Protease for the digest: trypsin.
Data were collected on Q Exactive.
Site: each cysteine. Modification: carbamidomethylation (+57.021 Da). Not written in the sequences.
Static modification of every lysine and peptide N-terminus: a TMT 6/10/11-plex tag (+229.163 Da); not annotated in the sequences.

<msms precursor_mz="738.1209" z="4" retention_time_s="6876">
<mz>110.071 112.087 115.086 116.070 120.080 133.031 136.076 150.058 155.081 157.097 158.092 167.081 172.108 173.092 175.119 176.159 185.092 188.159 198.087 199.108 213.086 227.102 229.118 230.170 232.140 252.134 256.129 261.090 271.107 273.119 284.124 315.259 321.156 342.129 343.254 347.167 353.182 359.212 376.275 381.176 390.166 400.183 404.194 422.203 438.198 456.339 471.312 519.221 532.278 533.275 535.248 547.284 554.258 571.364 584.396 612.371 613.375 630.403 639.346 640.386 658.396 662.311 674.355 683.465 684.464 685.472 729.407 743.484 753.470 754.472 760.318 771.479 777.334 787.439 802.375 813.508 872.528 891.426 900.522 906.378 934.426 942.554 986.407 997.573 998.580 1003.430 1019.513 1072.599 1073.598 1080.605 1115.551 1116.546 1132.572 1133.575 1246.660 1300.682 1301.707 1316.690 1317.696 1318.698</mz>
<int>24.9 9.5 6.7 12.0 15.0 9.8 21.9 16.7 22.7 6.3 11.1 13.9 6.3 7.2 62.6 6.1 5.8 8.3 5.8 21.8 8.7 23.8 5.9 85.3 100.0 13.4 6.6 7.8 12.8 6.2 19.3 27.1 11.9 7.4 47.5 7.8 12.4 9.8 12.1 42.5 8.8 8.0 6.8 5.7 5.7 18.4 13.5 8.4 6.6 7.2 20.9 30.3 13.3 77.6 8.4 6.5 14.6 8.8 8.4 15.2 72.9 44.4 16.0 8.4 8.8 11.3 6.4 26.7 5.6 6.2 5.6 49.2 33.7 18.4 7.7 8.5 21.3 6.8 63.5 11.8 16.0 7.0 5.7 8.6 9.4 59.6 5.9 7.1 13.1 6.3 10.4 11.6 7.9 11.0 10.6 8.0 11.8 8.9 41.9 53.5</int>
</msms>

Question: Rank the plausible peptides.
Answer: LLDSLEPPGEPGPSTNIPEN[+0.9840]DTVDGR
Match probability: 0.99

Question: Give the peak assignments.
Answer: 175.119 [y1+], 232.140 [y2+], 347.167 [y3+], 547.284 [y5+], 662.311 [y6+], 777.334 [y7+], 906.378 [y8+], 1003.430 [y9+], 343.254 [b1+], 456.339 [b2+], 571.364 [b3+], 658.396 [b4+], 771.479 [b5+], 900.522 [b6+], 997.573 [b7+], 158.092 [y1-NH3+], 986.407 [y9-NH3+], 640.386 [b4-H2O+], 753.470 [b5-H2O+], 315.259 [a1+], 630.403 [a4+], 743.484 [a5+], 872.528 [a6+], 155.081 [internal PG], 157.097 [internal PS-CO], 167.081 [internal PS-H2O], 185.092 [internal PS], 199.108 [internal EP-CO], 227.102 [internal EP], 229.118 [internal LD], 252.134 [internal PPG], 284.124 [internal PGE], 342.129 [internal PEN[+0.9840]], 381.176 [internal EPPG], 400.183 [internal PSTN], 438.198 [internal PGEPG], 535.248 [internal PPGEPG], 554.258 [internal PGPSTN], 112.087 [immonium R-NH3], 230.170 [cleaved tag], 998.580 [b7+ iso1]

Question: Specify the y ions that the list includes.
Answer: y1, y2, y3, y5, y6, y7, y8 and y9.